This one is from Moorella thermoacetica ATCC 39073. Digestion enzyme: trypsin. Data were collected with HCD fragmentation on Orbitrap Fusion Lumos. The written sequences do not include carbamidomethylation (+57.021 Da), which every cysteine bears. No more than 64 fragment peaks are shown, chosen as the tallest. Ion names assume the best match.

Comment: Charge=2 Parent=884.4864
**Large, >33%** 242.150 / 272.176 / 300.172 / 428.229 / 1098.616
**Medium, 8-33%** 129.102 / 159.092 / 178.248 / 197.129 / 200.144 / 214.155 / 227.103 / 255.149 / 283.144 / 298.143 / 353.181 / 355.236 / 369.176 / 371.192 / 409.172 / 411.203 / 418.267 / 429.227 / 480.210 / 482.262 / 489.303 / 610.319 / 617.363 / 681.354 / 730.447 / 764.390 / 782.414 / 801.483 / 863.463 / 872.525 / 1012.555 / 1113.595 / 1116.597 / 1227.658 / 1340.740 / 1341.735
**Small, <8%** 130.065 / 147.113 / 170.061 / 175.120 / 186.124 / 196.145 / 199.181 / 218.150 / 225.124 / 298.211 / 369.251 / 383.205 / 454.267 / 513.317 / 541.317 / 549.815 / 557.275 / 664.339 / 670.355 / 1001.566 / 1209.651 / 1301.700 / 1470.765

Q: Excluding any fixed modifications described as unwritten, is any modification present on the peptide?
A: Nope.

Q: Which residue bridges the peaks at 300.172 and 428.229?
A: The residue mass of glutamine (Q) is 128.059, which matches the gap of 128.057.

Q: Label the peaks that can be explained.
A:
147.113  y1+ +K
218.150  y2+ +A
418.267  y4+ +TV
489.303  y5+ +A
617.363  y6+ +Q
730.447  y7+ +L
801.483  y8+ +A
872.525  y9+ +A
1001.566  y10+ +E
1098.616  y11+ +P
549.815  y11++
1227.658  y12+ +E
1340.740  y13+ +I
300.172  b2+ +WL
428.229  b3+ +Q
541.317  b4+ +I
670.355  b5+ +E
129.102  y1-H2O+
1209.651  y12-H2O+
411.203  b3-NH3+
272.176  a2+
513.317  a4+
214.155  internal LQ-CO
227.103  internal EP
242.150  internal LQ
353.181  internal QIE-H2O
355.236  internal LQI
369.176  internal PEAA
371.192  internal QIE
482.262  internal PEAAL
610.319  internal PEAALQ
159.092  immonium W
1341.735  y13+ isotope

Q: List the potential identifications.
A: WLQIEPEAALQATVAK [near certain]

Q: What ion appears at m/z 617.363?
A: The m/z 617.363 peak is y6+, meaning the last 6 residues (QATVAK), charge 1+.

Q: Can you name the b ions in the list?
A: b2, b3, b4 and b5.

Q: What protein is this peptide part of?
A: MazG family protein (Moth_0084, Q2RMB6), residues 435 to 450.

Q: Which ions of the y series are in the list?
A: y1, y2, y4, y5, y6, y7, y8, y9, y10, y11, y12 and y13.